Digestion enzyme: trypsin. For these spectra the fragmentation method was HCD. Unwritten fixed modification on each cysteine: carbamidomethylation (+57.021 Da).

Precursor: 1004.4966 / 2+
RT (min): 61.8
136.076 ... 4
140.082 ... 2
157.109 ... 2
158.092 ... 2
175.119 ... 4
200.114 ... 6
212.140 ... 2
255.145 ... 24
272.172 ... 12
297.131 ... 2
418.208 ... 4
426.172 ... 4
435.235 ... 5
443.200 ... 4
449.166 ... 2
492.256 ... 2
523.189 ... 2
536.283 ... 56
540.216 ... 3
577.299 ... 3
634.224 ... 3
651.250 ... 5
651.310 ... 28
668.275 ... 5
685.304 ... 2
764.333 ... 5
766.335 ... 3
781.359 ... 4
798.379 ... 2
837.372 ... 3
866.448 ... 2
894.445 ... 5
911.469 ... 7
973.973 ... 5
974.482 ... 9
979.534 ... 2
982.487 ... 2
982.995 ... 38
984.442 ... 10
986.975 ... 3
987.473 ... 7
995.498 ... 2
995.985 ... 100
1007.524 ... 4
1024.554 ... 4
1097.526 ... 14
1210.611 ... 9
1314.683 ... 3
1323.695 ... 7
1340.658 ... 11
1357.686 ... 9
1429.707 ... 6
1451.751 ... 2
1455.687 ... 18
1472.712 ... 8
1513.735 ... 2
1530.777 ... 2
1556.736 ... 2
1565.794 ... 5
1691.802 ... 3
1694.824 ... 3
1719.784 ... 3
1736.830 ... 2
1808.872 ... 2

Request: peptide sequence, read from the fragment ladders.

A neutral mass of 2006.979 Da follows from the precursor at m/z 1004.4966 with charge 2+.

Start at 19.018 (water plus a proton) and follow the y series from the C-terminus:
y1 175.119: +156.101 = R
y2 272.172: +97.053 = P
y3 435.235: +163.063 = Y
y4 536.283: +101.048 = T
y5 651.310: +115.027 = D
y6 766.335: +115.025 = D
y7 837.372: +71.037 = A
y8 984.442: +147.070 = F
y9 1097.526: +113.084 = L/I
y10 1210.611: +113.085 = L/I
y11 1323.695: +113.084 = L/I
y12 1451.751: +128.056 = Q
y13 1565.794: +114.043 = N
y14 1694.824: +129.030 = E
y15 1808.872: +114.048 = N
Gap between the last y ion and the whole peptide (MH+): 199.11 = a gap that may be A + K, or A + Q (this step gives no order)

b series | from N-terminus | start H+ (1.007):
b(n) 200.114: +199.107 = a gap that may be A + Q (this step gives no order)
b(n) 443.200: +243.086 = a gap that may be D + Q, or E + N, or G + W (this step gives no order)
b(n) 685.304: +242.104 = a gap that may be N + Q (this step gives no order)
b(n) 798.379: +113.075 = L/I
b(n) 911.469: +113.090 = L/I
b(n) 1024.554: +113.085 = L/I
b(n) 1357.686: +333.132 = a gap that may be F + W, or M(+15.99) + W (this step gives no order)
b(n) 1472.712: +115.026 = D
b(n) 1736.830: +264.118 = a gap that may be T + Y (this step gives no order)
Going from the last b ion to the whole peptide (MH+ minus water): 253.15 = a gap that may be P + R (this step gives no order)

Putting the steps together: {199.107}NENQLLLFADDTYPR. This is not a full sequence. Leu and Ile weigh the same, so both are written L.

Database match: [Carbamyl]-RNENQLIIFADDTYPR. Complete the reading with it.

199.107 = [Carbamyl]-R (calculated 199.107)
Peptide mass: 2006.981 Da (calculated).

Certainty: 0.99
Peak annotations: 995.985 = p-NH3++ | 536.283 = y4+ | 651.310 = y5+ | 255.145 = y2-NH3+ | 1455.687 = b12-NH3+ | 1097.526 = y9+ | 272.172 = y2+ | 1340.658 = b11-NH3+ | 984.442 = y8+ | 1210.611 = y10+ | 1357.686 = b11+ | 1472.712 = b12+ | 1323.695 = y11+ | 911.469 = b7+ | 200.114 = b1+ | 435.235 = y3+ | 894.445 = b7-NH3+ | 668.275 = b5-NH3+ | 1565.794 = y13+ | 1007.524 = b8-NH3+ | 175.119 = y1+ | 136.076 = imm Y | 418.208 = y3-NH3+ | 443.200 = b3+ | 1024.554 = b8+ | 781.359 = b6-NH3+ | 426.172 = b3-NH3+ | 540.216 = b4-NH3+ | 837.372 = y7+ | 766.335 = y6+ | 1694.824 = y14+ | 1719.784 = b14-NH3+ | 798.379 = b6+ | 1556.736 = b13-NH3+ | 1451.751 = y12+ | 995.498 = p-H2O++ | 158.092 = y1-NH3+ | 449.166 = internal-FADD | 685.304 = b5+ | 1808.872 = y15+ | 157.109 = y1-H2O+ | 1736.830 = b14+ | 297.131 = b2-NH3+